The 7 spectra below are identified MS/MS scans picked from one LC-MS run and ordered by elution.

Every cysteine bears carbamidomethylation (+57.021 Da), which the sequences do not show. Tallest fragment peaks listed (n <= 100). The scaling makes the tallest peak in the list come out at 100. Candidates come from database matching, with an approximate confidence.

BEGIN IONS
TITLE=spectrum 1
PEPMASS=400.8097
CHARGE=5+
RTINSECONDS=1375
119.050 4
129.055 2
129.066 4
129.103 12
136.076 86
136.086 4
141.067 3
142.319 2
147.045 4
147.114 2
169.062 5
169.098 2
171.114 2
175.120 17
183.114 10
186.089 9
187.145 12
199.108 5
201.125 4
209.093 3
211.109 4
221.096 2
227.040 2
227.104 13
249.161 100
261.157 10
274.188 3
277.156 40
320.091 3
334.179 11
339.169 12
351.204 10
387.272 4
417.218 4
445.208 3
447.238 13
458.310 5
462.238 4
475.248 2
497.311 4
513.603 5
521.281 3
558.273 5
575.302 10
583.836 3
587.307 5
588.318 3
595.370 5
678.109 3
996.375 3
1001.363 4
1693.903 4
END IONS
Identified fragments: immonium Y at 136.08, internal LG at 171.11, y1+ at 175.12, internal GQ at 186.09, internal PE-CO at 199.11, internal PE-H2O at 209.09, internal PE at 227.10, a2+ at 249.16, y2+ at 274.19, b2+ at 277.16, internal M[Oxidation]GD at 320.09, b3+ at 334.18, y3+ at 387.27, b4-NH3+ at 445.21, y4+ at 458.31, b4+ at 462.24, y8++ at 497.31, y13+++ at 513.60, y15+++ at 575.30, y5+ at 595.37
Proposed peptide: YLGQPEM[Oxidation]GDKNRHALVR, probability 0.99

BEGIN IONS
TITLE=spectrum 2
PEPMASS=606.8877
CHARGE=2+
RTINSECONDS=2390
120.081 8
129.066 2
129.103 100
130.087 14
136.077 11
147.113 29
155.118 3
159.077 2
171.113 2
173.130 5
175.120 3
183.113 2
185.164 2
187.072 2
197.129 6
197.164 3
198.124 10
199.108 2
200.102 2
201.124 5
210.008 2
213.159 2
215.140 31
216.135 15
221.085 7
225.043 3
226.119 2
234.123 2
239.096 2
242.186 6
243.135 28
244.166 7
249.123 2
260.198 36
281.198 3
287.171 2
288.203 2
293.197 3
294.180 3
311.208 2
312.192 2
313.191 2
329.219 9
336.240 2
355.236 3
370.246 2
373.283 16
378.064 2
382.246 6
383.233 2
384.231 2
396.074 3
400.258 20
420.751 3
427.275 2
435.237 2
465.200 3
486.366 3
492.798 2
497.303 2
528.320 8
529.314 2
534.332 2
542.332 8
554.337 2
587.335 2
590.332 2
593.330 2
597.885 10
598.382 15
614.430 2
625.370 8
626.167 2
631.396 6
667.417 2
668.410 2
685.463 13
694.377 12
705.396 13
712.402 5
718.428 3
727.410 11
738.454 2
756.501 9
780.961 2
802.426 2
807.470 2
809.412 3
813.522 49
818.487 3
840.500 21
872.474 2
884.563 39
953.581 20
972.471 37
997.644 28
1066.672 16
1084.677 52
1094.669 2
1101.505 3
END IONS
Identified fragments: internal AG at 129.07, y1-H2O+ at 129.10, y1-NH3+ at 130.09, y1+ at 147.11, internal SL-CO at 173.13, internal SL-H2O at 183.11, b2-H2O+ at 198.12, b2-NH3+ at 199.11, internal AQ at 200.10, internal SL at 201.12, b2+ at 216.14, y2-H2O+ at 242.19, y2+ at 260.20, b3-H2O+ at 311.21, b3-NH3+ at 312.19, b3+ at 329.22, internal QIL at 355.24, y3+ at 373.28, b4-H2O+ at 382.25, b4-NH3+ at 383.23, b4+ at 400.26, b9++ at 420.75, y4+ at 486.37, b6+ at 528.32, y11-NH3++ at 534.33, prec-H2O++ at 597.89, prec-NH3++ at 598.38, y5+ at 614.43, y6+ at 685.46, b8+ at 727.41, y7+ at 756.50, y8+ at 813.52, b9+ at 840.50, y9+ at 884.56, b10+ at 953.58, y10+ at 997.64, b11+ at 1066.67, y11+ at 1084.68
Proposed peptide: KSLAGAAQILLK, probability 0.99

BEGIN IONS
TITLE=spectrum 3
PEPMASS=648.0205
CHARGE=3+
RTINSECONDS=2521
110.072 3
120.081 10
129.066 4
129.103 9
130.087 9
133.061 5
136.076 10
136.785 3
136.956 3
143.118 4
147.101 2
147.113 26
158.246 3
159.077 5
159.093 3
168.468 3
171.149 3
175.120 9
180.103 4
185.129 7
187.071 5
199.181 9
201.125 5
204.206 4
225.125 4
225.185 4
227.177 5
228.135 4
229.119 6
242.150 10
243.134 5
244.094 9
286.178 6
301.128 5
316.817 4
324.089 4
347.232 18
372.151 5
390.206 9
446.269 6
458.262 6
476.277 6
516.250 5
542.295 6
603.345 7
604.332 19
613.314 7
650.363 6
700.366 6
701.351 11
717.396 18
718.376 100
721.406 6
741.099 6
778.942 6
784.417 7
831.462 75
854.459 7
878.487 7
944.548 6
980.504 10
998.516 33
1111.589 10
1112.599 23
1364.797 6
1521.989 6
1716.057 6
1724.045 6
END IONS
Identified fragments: immonium H at 110.07, internal AG at 129.07, y1-H2O+ at 129.10, y1-NH3+ at 130.09, immonium Y at 136.08, y1+ at 147.11, internal AS at 159.08, internal LA at 185.13, internal LL-CO at 199.18, internal SL at 201.13, b2-NH3+ at 225.13, internal LL at 227.18, internal LN at 228.14, b2+ at 242.15, y3+ at 347.23, internal NQQ[Deamidated] at 372.15, y4-H2O+ at 458.26, y4+ at 476.28, y5+ at 604.33, b5+ at 613.31, y6-H2O+ at 700.37, y6-NH3+ at 701.35, y6+ at 718.38, y7+ at 831.46, b8+ at 854.46, y8+ at 944.55, b10-H2O+ at 980.50, b10+ at 998.52, b11+ at 1111.59
Proposed peptide: LQYHAGLASGLLNQQ[Deamidated]SLK, probability 0.90 or LQYHAGLASGLLNQ[Deamidated]QSLK, probability 0.05
Too few site-determining ions to place the modification firmly.

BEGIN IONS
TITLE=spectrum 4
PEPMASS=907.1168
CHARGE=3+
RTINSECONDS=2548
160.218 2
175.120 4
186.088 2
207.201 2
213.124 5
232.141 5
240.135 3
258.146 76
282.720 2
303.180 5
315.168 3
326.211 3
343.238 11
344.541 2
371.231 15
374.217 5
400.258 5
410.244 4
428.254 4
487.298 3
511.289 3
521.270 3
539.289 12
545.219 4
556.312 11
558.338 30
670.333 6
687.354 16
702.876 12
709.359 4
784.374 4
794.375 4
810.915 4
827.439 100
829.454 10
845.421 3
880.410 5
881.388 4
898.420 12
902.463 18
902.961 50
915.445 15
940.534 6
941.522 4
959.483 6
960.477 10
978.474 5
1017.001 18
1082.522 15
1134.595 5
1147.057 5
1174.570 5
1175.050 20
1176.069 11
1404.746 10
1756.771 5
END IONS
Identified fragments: y1+ at 175.12, internal GQ at 186.09, y2+ at 232.14, b3-H2O+ at 240.14, b3+ at 258.15, y3+ at 303.18, a4+ at 343.24, b4+ at 371.23, y4+ at 374.22, a5+ at 400.26, b5-H2O+ at 410.24, b5+ at 428.25, y5+ at 487.30, b6+ at 556.31, y6+ at 558.34, b7-NH3+ at 670.33, b7+ at 687.35, y15++ at 702.88, b8-NH3+ at 784.37, y17++ at 810.92, y9+ at 827.44, y18-H2O++ at 845.42, b9-NH3+ at 898.42, y19++ at 902.96, b9+ at 915.45, y10+ at 940.53, y21++ at 1017.00, y22++ at 1082.52, y15+ at 1404.75
Proposed peptide: SGLLGQMNNPSTN[Deamidated]GVNGHLPGDALAAGR, probability 0.95

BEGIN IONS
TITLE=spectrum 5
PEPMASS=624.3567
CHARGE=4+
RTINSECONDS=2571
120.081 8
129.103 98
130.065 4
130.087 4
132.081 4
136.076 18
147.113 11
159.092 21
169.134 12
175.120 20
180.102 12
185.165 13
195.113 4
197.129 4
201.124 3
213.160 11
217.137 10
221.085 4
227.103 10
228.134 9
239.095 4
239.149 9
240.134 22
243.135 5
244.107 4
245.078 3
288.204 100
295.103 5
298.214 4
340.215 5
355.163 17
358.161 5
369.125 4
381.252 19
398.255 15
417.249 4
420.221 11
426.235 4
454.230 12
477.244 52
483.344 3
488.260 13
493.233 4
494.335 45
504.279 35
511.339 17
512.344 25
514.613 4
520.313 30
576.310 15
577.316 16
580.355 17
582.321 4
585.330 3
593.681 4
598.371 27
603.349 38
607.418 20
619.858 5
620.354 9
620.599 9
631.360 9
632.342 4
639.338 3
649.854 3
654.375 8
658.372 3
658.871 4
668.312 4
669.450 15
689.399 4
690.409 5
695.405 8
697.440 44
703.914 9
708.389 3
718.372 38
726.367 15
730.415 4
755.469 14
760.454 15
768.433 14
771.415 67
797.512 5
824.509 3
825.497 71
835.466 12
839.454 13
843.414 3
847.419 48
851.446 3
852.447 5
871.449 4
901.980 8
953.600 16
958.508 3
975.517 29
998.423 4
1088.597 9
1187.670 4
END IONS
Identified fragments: y1+ at 175.12, internal VI-CO at 185.17, internal LS at 201.12, internal VI at 213.16, internal PE at 227.10, internal VQ at 228.13, internal EL at 243.14, internal ED at 245.08, y2+ at 288.20, b6-H2O++ at 340.22, internal PEQ at 355.16, b3+ at 398.26, y3+ at 417.25, internal PEQV at 454.23, a4+ at 483.34, y8++ at 488.26, y4+ at 504.28, b4+ at 511.34, y13+++ at 514.61, b5-H2O+ at 580.36, y5-H2O+ at 585.33, b5+ at 598.37, y5+ at 603.35, prec-H2O++++ at 619.86, b16+++ at 631.36, y11-NH3++ at 649.85, b11++ at 654.38, y11++ at 658.37, y11++ M+1 at 658.87, b12-NH3++ at 695.41, b6+ at 697.44, b12++ at 703.91, y6+ at 718.37, b13++ at 760.45, y13++ at 771.42, b14++ at 824.51, b7+ at 825.50, y14++ at 835.47, y7+ at 847.42, b8+ at 953.60, y8+ at 975.52, y9+ at 1088.60, y10+ at 1187.67
Proposed peptide: RLQLSVQKPEQVIKEDVSELR, probability 0.99

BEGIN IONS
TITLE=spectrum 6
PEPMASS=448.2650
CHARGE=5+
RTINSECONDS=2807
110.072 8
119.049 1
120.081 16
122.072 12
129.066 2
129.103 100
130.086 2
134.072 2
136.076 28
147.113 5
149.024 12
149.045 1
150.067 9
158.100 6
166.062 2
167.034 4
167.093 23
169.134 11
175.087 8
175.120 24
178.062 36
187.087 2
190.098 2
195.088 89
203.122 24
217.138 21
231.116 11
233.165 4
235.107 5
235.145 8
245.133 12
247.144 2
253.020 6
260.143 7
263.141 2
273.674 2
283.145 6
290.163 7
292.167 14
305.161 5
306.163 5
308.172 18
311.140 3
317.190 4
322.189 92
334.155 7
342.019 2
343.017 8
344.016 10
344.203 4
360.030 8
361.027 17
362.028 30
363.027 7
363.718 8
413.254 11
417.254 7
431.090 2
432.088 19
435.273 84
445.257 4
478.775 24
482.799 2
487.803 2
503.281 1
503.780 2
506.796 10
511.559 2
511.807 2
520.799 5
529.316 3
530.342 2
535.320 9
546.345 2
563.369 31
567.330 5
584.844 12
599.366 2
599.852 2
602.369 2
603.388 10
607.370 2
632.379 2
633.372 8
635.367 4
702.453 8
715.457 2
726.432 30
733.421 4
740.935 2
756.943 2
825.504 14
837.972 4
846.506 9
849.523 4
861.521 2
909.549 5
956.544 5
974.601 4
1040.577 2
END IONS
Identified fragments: immonium H at 110.07, immonium F at 120.08, immonium Y at 136.08, a2+ at 167.09, y1+ at 175.12, b2+ at 195.09, internal MV-CO at 203.12, internal IM-CO at 217.14, internal MV at 231.12, internal VY-CO at 235.15, internal IM at 245.13, internal MK at 260.14, internal VY at 263.14, y4-NH3++ at 273.67, b3-H2O+ at 290.16, internal YK at 292.17, y2-NH3+ at 305.16, b3+ at 308.17, y2+ at 322.19, internal IMV at 344.20, y5++ at 363.72, y6++ at 413.25, y3+ at 435.27, y7++ at 478.78, b9++ at 520.80, y8++ at 535.32, y4-NH3+ at 546.35, y4+ at 563.37, b10++ at 584.84, y9++ at 599.37, b11-H2O++ at 632.38, y5+ at 726.43, y6+ at 825.50, b14++ at 837.97, b8+ at 909.55, y7+ at 956.54, b9+ at 1040.58
Proposed peptide: GHLFRKGIMKIMVYKIFR, probability 0.99

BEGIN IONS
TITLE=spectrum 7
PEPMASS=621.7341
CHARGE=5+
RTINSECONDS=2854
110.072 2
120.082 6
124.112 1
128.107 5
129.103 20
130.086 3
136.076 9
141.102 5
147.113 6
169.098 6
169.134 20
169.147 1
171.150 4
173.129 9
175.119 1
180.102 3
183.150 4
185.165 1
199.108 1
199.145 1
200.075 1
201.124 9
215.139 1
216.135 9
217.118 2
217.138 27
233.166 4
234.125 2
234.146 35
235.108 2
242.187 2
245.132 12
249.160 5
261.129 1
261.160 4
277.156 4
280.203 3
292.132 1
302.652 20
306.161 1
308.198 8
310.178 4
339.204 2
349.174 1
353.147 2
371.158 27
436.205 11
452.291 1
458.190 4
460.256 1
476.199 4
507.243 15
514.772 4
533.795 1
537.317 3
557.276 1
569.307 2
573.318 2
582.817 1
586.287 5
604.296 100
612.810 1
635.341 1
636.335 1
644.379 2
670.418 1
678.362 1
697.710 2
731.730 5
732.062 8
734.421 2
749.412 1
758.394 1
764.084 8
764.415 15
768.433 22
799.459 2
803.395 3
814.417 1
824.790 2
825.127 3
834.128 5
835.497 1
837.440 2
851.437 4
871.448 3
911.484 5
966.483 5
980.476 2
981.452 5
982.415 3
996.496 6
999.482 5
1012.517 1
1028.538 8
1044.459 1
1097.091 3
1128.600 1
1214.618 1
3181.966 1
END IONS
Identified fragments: immonium H at 110.07, immonium F at 120.08, y1-H2O+ at 129.10, y1-NH3+ at 130.09, internal PA-CO at 141.10, y1+ at 147.11, internal PA at 169.10, a2+ at 173.13, b2+ at 201.12, internal TI at 215.14, y2-H2O+ at 216.14, y2-NH3+ at 217.12, internal IF-CO at 233.17, y2+ at 234.15, internal IK at 242.19, internal IF at 261.16, y6++ at 302.65, internal PPL at 308.20, internal PLQ at 339.20, y3+ at 349.17, internal PASD at 371.16, y4+ at 436.21, internal PLQI at 452.29, internal ENDV at 458.19, y5+ at 507.24, b9++ at 514.77, y6-H2O+ at 586.29, y6+ at 604.30, b6+ at 670.42, b19+++ at 731.73, b19+++ M+1 at 732.06, b20+++ at 764.08, b20+++ M+1 at 764.42, b14-NH3++ at 768.43, b7+ at 799.46, b22+++ at 834.13, y9+ at 911.48, b9+ at 1028.54, b19++ at 1097.09, b11+ at 1214.62
Proposed peptide: VTIKIDENDVSKPLQIFHDPPLPASDSK selected as M+1, probability 0.90

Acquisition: The sample material stems from Homo sapiens. Enzyme used for proteolysis: trypsin. The peptide ions were fragmented by HCD.